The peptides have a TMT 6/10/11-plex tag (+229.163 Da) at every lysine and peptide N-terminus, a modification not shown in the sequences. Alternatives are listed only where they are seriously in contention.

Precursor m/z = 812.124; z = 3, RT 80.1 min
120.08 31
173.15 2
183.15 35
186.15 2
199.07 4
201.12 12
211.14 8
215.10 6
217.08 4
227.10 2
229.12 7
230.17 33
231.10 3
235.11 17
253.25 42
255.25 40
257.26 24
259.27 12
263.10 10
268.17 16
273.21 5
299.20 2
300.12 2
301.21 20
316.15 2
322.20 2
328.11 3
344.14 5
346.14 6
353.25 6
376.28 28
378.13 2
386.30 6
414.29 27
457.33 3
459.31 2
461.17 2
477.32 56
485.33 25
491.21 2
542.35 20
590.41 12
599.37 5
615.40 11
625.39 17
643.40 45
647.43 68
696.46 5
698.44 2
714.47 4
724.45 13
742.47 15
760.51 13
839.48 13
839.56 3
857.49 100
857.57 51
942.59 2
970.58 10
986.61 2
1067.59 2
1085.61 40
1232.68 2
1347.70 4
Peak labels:
Imm-F 120.08
int. PI-CO 183.15
int. DT-H2O 199.07
int. TV 201.12
int. PI 211.14
int. VD 215.10
int. DT 217.08
int. EP 227.10
int. DI 229.12
whole tag 230.17
int. TE 231.10
int. DF-CO 235.11
int. DF 263.10
int. PIG 268.17
a1 273.21
b1 301.21
int. TVD 316.15
int. DID 344.14
y1 376.28
int. DFD 378.13
a2 386.30
b2 414.29
a3 457.33
y2-H2O 459.31
y2 477.32
b3 485.33
int. DIDF 491.21
b4 542.35
y3 590.41
a5 615.40
b5-H2O 625.39
b5 643.40
y4 647.43
a6 714.47
b6-H2O 724.45
b6 742.47
y5 760.51
b7-H2O 839.48
y6-H2O 839.56
b7 857.49
y6 857.57
a8 942.59
b8 970.58
y7 986.61
b9 1085.61
b10 1232.68
b11 1347.70
Putative peptide: ALAGTVDIDFDTEPIGITK
Certainty: secure
Mods: only the fixed ones; Chemical formula: C104[13C]8H182N22[15N]2O35; Share of listed intensity explained: 84%; Bond coverage: 18 of 18; Protein: Aconitate hydratase (KIW84_024425, A0A9D4YK54); Species: Pisum sativum

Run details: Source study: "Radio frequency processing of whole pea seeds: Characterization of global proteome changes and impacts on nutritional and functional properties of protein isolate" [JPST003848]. Source species: Lathyrus oleraceus subsp. oleraceus. Sample conditions: material: seed protein isolate. Cleaved with trypsin. MS instrument: Q Exactive.